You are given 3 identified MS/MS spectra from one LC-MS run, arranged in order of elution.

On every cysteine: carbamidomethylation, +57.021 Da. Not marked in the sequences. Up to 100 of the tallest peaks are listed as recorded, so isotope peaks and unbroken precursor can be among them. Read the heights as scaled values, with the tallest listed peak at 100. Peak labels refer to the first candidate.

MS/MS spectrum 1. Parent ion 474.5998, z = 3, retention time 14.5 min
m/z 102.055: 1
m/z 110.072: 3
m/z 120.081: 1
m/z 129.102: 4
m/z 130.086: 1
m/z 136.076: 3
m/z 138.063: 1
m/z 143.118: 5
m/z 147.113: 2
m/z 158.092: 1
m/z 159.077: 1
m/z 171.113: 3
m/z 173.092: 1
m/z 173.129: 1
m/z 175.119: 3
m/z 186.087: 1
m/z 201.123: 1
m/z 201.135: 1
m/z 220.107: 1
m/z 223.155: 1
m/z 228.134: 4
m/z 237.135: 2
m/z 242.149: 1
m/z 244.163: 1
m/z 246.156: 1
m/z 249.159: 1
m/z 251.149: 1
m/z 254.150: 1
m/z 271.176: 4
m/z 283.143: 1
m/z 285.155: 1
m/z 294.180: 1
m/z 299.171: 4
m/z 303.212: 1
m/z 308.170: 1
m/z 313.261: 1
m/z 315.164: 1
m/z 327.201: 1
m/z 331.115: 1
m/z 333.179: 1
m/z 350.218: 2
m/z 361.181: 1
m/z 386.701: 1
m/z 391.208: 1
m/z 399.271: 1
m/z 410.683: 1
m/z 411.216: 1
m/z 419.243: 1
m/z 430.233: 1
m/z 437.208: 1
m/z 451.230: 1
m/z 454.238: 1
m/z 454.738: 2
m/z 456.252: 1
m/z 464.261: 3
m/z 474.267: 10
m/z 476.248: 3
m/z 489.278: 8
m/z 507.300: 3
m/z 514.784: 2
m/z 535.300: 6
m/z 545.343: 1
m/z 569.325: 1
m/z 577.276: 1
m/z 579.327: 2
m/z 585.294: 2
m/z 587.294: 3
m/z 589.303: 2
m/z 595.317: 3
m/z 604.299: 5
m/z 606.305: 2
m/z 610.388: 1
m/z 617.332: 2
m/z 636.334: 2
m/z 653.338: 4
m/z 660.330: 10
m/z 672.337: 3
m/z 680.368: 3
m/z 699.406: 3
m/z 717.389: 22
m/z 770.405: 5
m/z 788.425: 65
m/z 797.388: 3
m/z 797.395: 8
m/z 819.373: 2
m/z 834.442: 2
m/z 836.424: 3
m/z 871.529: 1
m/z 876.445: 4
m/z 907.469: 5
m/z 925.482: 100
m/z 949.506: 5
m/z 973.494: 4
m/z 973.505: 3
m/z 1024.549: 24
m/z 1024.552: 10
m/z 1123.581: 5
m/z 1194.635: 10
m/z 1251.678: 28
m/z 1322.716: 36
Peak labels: 147.113 y1, 333.179 y3, 489.278 y4, 604.299 y5, 717.389 y6, 788.425 y7, 925.482 y8, 1024.552 y9, 569.325 y10++, 1251.678 y12, 1322.716 y13, 171.113 b2, 228.134 b3, 285.155 b4, 129.102 y1-H2O, 130.086 y1-NH3, 315.164 y3-H2O, 907.469 y8-H2O, 454.238 y8-H2O++, 617.332 y12-H2O++, 143.118 a2, 186.087 int(AGG), 237.135 int(VH), 299.171 int(AGGI), 308.170 int(VHA), 327.201 int(GGIV), 350.218 int(IVH), 102.055 E immonium, 110.072 H immonium
Hits:
* VAGGIVHALDREGK (99%)
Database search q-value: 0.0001

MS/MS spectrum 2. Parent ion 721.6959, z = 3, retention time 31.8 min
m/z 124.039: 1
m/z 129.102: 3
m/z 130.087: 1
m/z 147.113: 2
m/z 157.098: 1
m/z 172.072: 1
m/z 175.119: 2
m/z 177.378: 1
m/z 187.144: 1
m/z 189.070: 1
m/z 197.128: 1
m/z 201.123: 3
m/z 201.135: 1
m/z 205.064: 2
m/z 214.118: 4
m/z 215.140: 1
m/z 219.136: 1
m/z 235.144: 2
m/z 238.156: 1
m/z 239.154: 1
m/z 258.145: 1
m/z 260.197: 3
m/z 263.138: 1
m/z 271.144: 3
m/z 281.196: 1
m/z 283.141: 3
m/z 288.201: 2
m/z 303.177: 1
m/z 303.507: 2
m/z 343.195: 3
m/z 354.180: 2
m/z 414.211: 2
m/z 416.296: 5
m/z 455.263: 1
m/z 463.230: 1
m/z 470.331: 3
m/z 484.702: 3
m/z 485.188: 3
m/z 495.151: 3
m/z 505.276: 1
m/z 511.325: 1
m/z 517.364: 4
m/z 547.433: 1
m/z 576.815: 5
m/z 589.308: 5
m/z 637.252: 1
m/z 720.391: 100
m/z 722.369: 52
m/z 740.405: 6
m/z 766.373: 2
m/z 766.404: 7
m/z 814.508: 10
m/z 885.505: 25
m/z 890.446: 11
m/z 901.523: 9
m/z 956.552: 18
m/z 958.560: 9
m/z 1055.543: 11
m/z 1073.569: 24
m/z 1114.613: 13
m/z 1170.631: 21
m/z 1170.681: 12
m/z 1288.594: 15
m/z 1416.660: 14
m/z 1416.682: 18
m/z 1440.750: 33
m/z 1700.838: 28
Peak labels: 147.113 y1, 416.296 y3, 890.446 y7, 1416.682 y11, 1700.838 y14, 201.123 b2, 129.102 y1-H2O, 130.087 y1-NH3
Hits:
* SIYVGNLPEHYTEEDLRK (90%)
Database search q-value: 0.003

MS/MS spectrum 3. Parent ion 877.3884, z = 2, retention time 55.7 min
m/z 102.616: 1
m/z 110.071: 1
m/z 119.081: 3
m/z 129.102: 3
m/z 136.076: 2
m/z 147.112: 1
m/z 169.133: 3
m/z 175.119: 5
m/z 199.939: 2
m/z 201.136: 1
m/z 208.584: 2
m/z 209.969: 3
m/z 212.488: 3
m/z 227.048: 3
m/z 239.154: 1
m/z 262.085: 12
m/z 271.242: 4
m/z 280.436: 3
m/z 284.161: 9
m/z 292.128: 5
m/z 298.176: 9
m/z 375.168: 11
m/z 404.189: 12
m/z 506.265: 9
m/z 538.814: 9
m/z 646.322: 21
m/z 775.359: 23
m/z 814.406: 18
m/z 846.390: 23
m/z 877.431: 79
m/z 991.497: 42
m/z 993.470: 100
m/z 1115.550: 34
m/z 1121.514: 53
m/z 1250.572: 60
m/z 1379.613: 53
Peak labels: 175.119 y1, 404.189 y4, 646.322 y6, 775.359 y7, 846.390 y8, 993.470 y9, 1121.514 y10, 1250.572 y11, 1379.613 y12, 262.085 b2, 375.168 b3
Hits:
* TCLEEQFAELEGGDR (99%)
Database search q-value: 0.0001

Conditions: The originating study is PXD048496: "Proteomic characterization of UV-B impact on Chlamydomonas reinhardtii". The origin of the sample is Chlamydomonas reinhardtii. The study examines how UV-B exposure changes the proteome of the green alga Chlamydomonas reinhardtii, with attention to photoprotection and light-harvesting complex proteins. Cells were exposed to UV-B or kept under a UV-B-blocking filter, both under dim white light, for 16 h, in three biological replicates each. Sample details: material: cells, membrane-enriched pellet; treatment: control (UV-B blocked); time: 16 h; medium: High Salt Medium. The digesting enzyme was trypsin. For these measurements the instrument was Q Exactive HF.